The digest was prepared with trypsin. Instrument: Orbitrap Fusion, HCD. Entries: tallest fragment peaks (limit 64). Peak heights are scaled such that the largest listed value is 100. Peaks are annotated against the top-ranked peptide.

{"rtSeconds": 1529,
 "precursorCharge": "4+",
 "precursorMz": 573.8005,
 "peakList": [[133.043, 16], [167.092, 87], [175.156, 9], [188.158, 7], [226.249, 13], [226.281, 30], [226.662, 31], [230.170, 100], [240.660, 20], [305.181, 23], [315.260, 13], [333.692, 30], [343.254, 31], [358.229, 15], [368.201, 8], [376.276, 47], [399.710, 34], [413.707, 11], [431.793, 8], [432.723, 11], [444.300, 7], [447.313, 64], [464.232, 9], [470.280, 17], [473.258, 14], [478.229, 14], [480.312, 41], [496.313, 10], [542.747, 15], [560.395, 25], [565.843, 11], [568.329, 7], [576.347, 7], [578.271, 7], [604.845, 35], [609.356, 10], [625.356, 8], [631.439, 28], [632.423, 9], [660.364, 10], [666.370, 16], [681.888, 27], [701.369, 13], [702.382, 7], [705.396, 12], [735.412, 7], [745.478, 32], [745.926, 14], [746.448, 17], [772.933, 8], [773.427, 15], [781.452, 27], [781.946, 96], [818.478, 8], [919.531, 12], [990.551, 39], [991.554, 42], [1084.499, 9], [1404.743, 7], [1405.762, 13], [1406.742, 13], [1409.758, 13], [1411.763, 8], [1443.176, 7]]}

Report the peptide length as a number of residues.
The peptide is 16 residues long.

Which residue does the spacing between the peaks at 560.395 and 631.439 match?
The gap is 71.044, which matches alanine (A), residue mass 71.037.

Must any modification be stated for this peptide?
Yes. Reportable: a TMT 6/10/11-plex tag on the N-terminus, carbamidomethylation on C5, carbamidomethylation on H11 and a TMT 6/10/11-plex tag on K16.

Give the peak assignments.
y1+ +K[TMT6plex] 376.276
y2+ +A 447.313
y3+ +L 560.395
y4+ +A 631.439
y5+ +N 745.478
y6++ +H[Carbamidomethyl] 470.280
y9++ +PAT 604.845
b1+ +[TMT6plex]-I 343.254
b2+ +H 480.312
b2++ 240.660
b3+ +E 609.356
b3++ 305.181
b4+ +G 666.370
b4++ 333.692
b5++ +C[Carbamidomethyl] 413.707
b6++ +E 478.229
b7+ +E 1084.499
b7++ 542.747
b13+++ 578.271
y10-H2O++ 660.364
a1+ 315.260
immonium C(cam) 133.043
intact tag 230.170

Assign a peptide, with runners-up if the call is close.
[TMT6plex]-IHEGC[Carbamidomethyl]EEPATH[Carbamidomethyl]NALAK[TMT6plex], probable, 90%

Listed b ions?
b1, b2, b3, b4, b5, b6, b7 and b13.

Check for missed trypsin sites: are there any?
There are none.